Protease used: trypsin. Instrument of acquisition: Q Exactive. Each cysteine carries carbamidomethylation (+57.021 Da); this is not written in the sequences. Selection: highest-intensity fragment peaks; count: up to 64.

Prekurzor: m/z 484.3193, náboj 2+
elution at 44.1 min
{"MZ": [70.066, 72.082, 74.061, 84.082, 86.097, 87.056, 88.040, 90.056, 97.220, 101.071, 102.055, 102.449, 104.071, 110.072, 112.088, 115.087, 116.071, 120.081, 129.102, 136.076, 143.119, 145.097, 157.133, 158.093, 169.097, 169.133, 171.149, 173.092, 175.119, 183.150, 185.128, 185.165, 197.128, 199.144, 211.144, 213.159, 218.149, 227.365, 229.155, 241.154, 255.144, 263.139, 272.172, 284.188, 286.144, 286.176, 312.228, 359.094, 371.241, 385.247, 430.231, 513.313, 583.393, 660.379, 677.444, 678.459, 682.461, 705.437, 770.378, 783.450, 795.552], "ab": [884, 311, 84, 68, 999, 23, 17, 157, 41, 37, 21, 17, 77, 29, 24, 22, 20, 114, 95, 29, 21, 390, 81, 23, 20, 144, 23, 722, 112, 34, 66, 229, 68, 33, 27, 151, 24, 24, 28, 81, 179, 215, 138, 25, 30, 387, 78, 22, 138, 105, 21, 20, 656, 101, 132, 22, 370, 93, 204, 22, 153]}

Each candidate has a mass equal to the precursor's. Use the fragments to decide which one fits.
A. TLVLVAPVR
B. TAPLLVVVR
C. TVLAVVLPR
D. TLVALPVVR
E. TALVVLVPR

E: TALVVLVPR.

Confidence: 99%
Marked peaks:
- 70.07: imm. P
- 72.08: imm. V
- 74.06: a1
- 86.10: imm. L/I
- 112.09: imm. R-NH3
- 145.10: a2
- 157.13: internal AL-CO
- 158.09: y1-NH3
- 169.13: internal VP-CO
- 171.15: internal VV-CO
- 173.09: b2
- 175.12: y1
- 185.13: internal AL
- 185.17: internal LV-CO
- 197.13: internal VP
- 199.14: internal VV
- 213.16: internal LV
- 255.14: y2-NH3
- 272.17: y2
- 286.18: b3
- 312.23: internal LVV
- 371.24: y3
- 385.25: b4
- 583.39: y5
- 678.46: b7-H2O
- 682.46: y6
- 795.55: y7